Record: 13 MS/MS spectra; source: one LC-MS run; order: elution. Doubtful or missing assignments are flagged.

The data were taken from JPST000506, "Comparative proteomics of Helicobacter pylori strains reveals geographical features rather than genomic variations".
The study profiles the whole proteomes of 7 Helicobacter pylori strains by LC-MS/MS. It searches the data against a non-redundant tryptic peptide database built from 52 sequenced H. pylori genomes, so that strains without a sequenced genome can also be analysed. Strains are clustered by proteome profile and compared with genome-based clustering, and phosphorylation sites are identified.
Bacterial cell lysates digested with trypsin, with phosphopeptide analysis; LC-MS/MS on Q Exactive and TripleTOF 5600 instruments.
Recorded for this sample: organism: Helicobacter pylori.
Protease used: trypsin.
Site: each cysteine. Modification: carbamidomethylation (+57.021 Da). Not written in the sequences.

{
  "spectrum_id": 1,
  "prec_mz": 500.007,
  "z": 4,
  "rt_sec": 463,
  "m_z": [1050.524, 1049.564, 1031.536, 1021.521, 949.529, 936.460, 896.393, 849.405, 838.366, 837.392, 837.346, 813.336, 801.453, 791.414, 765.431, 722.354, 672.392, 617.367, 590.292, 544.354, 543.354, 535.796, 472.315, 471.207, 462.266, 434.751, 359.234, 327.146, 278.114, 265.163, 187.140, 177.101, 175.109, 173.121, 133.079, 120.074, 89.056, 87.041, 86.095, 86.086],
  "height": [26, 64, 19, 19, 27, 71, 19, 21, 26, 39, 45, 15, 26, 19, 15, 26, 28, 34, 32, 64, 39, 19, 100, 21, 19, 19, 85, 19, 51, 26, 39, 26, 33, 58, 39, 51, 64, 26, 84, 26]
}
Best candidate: SISRDYDVLFEEAIALR (very likely)
Mods: none
Peak assignments:
- 86.10: immonium L/I
- 359.23: y3
- 543.35: y5
- 590.29: b10-NH3++
- 672.39: y6
- 722.35: b6
- 801.45: y7
- 936.46: b8
- 1031.54: b9-H2O

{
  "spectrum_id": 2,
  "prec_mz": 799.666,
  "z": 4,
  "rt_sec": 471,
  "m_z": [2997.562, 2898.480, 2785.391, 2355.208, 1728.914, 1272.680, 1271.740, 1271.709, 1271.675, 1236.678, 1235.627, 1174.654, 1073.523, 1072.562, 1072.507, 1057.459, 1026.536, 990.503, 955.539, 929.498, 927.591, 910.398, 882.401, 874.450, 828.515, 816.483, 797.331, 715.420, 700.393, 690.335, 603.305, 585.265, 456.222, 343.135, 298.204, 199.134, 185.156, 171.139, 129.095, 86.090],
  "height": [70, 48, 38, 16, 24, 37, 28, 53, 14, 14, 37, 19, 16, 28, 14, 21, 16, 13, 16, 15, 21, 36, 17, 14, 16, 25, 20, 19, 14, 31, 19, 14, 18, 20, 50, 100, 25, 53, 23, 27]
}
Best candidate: VVVISVDEHDNIFVDDKPMNLEALSAVVK (very likely)
Mods: none
Peak assignments:
- 700.39: y13++
- 816.48: y8
- 929.50: y17-H2O++
- 1174.65: y11
- 1271.71: y12
- 1728.91: y16
- 2355.21: y21
- 2785.39: y25
- 2898.48: y26
- 2997.56: y27

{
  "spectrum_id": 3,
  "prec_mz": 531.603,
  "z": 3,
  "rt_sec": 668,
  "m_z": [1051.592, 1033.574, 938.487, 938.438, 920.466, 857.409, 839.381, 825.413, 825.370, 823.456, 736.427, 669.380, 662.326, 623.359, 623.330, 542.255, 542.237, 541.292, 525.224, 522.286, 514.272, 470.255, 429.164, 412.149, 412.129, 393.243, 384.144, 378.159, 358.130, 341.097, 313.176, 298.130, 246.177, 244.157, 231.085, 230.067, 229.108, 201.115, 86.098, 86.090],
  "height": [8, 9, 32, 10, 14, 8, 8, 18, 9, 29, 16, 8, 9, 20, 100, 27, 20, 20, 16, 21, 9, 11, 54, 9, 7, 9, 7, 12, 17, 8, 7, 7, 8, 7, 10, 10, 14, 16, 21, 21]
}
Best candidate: DNQAIIDSLTEFVK (near certain)
Mods: none
Peak assignments:
- 86.10: immonium L/I
- 246.18: y2
- 358.13: b3
- 393.24: y3
- 412.15: b4-NH3
- 429.16: b4
- 522.29: y4
- 525.22: b5-NH3
- 542.26: b5
- 623.33: y5
- 736.43: y6
- 823.46: y7
- 839.38: b8-H2O
- 857.41: b8
- 920.47: y8-H2O
- 938.49: y8
- 1033.57: y9-H2O

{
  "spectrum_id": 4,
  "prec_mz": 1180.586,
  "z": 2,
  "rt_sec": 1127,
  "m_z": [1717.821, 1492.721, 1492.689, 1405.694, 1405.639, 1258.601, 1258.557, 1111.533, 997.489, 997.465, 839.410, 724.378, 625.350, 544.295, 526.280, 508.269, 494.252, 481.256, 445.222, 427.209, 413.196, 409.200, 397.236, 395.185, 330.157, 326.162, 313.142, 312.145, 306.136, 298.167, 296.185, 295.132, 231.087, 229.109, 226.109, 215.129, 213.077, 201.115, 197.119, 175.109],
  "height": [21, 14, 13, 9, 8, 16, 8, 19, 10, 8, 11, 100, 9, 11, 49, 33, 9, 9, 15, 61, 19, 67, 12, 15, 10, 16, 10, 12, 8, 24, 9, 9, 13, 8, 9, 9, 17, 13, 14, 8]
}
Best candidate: ETITVVPGASFFNSADSFAMIR (very likely)
Mods: none
Peak assignments:
- 445.22: b4
- 526.28: b5-H2O
- 544.30: b5
- 625.35: b6-H2O
- 724.38: y6
- 839.41: y7
- 997.49: y9
- 1111.53: y10
- 1258.60: y11
- 1405.64: y12
- 1492.69: y13
- 1717.82: y16

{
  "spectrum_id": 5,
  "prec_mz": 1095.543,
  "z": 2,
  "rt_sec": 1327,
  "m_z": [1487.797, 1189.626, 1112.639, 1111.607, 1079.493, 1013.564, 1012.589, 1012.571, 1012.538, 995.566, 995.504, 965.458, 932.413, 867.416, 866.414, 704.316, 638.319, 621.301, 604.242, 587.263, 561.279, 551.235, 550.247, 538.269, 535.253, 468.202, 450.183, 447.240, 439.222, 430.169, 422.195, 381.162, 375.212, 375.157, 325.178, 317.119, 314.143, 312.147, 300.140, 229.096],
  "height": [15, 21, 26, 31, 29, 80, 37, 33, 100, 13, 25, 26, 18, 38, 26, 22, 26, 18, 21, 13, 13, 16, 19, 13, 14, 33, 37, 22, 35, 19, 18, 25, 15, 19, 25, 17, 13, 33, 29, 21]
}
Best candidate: [Gln->pyro-Glu]-QSLSSFANNFVPGGLNQALDK (toss-up)
Peak assignments:
- 314.14: int(NQA)
- 468.20: b5-H2O
- 704.32: b7
- 932.41: b9
- 995.50: y10-NH3
- 1012.54: y10
- 1079.49: b10
- 1111.61: y11

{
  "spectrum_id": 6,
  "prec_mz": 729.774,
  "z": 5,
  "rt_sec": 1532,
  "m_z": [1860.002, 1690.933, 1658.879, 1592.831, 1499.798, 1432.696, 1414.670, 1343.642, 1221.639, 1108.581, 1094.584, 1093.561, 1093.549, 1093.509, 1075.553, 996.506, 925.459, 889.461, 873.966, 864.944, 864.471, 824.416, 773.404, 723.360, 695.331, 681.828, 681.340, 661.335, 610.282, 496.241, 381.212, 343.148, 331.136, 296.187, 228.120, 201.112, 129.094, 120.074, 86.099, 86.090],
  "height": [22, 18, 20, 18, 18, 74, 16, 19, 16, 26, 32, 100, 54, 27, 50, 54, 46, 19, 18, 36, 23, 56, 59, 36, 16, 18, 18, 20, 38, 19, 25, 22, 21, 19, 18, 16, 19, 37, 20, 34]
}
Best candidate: KPSINKFDTDSQAIISLFVSSSSVPATTLNDYAK (very likely)
Mods: none
Peak assignments:
- 381.21: y3
- 496.24: y4
- 610.28: y5
- 681.34: b12++
- 723.36: y6
- 773.40: b14++
- 824.42: y7
- 864.94: b16-NH3++
- 925.46: y8
- 996.51: y9
- 1075.55: y10-H2O
- 1093.55: y10
- 1343.64: b12-H2O
- 1432.70: b13
- 1658.88: b15

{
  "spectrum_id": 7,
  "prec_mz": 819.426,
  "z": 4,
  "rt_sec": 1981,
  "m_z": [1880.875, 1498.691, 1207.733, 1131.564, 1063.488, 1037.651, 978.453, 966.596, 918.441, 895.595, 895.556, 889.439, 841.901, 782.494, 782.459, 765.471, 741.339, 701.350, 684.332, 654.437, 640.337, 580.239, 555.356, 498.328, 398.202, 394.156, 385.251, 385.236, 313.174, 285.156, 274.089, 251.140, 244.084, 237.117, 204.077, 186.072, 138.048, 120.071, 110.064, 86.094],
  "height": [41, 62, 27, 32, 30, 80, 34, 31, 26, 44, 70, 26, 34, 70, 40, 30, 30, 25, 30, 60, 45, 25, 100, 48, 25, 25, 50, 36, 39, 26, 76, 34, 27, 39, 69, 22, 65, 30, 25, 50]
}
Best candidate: LHQQLDDM[Oxidation]HETM[Oxidation]IASDGIGLAAIQVGLPLR (very likely)
Mods: oxidation on M8 and oxidation on M12
Peak assignments:
- 86.09: immonium L/I
- 385.25: y3
- 498.33: y4
- 555.36: y5
- 654.44: y6
- 765.47: y7-NH3
- 782.49: y7
- 895.56: y8
- 966.60: y9
- 1037.65: y10
- 1207.73: y12

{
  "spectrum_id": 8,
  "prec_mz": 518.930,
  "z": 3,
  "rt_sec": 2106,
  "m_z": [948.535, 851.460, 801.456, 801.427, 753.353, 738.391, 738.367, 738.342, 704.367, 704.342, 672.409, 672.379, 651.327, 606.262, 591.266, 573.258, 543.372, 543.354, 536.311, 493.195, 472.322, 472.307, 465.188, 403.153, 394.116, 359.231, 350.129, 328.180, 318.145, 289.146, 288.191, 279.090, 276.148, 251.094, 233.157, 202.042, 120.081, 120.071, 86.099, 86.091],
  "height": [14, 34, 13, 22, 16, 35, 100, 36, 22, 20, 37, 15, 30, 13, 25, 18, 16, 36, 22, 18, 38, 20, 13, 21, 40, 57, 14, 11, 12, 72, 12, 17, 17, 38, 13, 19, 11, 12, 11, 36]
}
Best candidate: DYDVLFEEAIALR with an M+1 precursor (very likely)
Mods: none
Peak assignments:
- 86.10: immonium L/I
- 120.08: immonium F
- 472.32: y4
- 493.20: b4
- 543.35: y5
- 672.41: y6
- 753.35: b6
- 801.46: y7
- 948.54: y8

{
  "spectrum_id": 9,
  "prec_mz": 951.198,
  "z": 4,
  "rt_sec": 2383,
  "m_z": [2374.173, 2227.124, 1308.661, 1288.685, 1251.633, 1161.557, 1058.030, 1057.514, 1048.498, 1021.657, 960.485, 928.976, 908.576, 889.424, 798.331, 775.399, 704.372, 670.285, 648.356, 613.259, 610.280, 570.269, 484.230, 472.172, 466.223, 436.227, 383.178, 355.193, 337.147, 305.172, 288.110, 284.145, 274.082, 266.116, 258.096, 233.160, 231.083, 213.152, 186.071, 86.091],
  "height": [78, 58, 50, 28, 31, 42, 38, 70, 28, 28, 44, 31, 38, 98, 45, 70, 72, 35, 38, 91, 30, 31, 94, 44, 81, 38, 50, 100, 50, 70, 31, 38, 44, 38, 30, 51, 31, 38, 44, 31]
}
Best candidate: QASITMGPSGNGGAAGAFLDAALAQHVFNSANAGNDLSAK (toss-up)
Peak assignments:
- 436.23: y9-H2O++
- 704.37: y7
- 775.40: y8
- 889.42: y9
- 928.98: y18++
- 960.49: y10
- 1048.50: y21-H2O++
- 1057.51: y21++
- 1161.56: y12
- 1251.63: y25++
- 2227.12: y22
- 2374.17: y23

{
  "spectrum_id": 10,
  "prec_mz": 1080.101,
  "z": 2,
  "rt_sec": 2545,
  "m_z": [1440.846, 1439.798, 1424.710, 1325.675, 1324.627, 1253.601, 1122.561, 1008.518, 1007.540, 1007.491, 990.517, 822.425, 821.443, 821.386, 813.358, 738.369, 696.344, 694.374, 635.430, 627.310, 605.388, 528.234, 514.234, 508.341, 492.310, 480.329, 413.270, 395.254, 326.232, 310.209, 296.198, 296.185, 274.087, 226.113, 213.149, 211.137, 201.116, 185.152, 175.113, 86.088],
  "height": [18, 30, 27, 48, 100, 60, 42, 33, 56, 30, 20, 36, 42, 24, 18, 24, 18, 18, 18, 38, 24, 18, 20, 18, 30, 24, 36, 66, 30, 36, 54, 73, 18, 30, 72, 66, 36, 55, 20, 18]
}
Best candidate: LVLSLPLVAMDSVGAGAGSFVR (toss-up)
Peak assignments:
- 413.27: b4
- 508.34: b5-H2O
- 627.31: y13++
- 821.44: y9
- 990.52: y11-NH3
- 1007.54: y11
- 1122.56: y12
- 1253.60: y13
- 1324.63: y14

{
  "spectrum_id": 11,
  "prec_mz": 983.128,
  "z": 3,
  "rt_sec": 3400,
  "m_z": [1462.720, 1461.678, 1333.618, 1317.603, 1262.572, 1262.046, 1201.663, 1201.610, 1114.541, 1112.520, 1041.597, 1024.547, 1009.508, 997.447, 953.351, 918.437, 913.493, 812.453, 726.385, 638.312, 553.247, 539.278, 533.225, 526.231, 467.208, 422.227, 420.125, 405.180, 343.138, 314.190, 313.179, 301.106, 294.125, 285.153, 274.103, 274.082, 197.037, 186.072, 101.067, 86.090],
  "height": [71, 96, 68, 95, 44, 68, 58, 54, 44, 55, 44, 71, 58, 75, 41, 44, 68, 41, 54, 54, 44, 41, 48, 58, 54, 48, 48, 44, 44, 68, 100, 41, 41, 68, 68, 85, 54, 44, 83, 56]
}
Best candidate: IAQIGNEIDCCIVEMCQTLSHSLQK (very likely)
Mods: only the fixed ones
Peak assignments:
- 285.15: int(IGN)
- 726.39: b7
- 812.45: y7
- 913.49: y8
- 997.45: y16++
- 1024.55: y9-NH3
- 1114.54: b10
- 1201.61: y10
- 1461.68: y12

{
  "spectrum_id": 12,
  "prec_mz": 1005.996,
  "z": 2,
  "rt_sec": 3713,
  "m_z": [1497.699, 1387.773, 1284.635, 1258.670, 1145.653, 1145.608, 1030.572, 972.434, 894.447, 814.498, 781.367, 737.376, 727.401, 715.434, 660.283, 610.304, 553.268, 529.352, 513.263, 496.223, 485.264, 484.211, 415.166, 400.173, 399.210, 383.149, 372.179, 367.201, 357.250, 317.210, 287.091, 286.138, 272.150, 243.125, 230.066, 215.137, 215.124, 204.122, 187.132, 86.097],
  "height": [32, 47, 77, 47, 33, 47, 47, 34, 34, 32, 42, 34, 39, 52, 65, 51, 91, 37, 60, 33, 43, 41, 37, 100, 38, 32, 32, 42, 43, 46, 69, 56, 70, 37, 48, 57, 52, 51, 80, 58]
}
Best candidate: TLGIENVENFINNWYGK (very likely)
Mods: none
Peak assignments:
- 86.10: immonium L/I
- 215.14: b2
- 367.20: y3
- 553.27: y4
- 727.40: b7
- 781.37: y6
- 894.45: y7
- 1497.70: y12

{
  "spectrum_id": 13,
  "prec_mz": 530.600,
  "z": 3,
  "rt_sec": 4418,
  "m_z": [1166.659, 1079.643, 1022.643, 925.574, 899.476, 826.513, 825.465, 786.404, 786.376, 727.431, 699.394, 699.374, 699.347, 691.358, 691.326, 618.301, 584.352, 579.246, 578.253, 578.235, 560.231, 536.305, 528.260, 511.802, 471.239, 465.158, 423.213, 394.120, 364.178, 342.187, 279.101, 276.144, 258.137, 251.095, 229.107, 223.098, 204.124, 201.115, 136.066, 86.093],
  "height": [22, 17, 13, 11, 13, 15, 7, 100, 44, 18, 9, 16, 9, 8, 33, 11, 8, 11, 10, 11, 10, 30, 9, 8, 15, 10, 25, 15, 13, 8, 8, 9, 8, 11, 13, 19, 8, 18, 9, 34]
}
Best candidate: LAYDDLLSYLFEK (very likely)
Mods: none
Peak assignments:
- 465.16: int(AYDD)
- 536.31: y4
- 560.23: b5-H2O
- 578.25: b5
- 691.33: b6
- 699.37: y5
- 786.40: y6
- 899.48: y7